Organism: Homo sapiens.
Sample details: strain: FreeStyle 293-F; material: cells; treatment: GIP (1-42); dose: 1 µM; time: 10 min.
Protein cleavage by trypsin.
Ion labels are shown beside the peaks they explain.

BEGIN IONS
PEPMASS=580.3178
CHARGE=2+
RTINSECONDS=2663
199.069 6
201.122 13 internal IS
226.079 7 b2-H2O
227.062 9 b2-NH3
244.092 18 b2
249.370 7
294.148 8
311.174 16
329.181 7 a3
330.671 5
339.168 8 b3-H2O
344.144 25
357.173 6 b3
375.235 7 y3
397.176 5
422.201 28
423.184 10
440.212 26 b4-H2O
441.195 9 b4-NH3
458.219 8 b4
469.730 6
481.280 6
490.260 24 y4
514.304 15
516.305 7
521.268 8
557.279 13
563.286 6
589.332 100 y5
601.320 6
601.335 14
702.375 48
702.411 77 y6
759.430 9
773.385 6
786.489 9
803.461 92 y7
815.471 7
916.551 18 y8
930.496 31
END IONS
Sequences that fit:
#1 ENITIVDISR (prob. 99%)
Modifications: none; Precursor mass error: -2.9 ppm; Explained intensity: 59%; Bond coverage: 6 of 9; From protein: Transmembrane protein 126A (TMEM126A, Q9H061); Protein's organism: Homo sapiens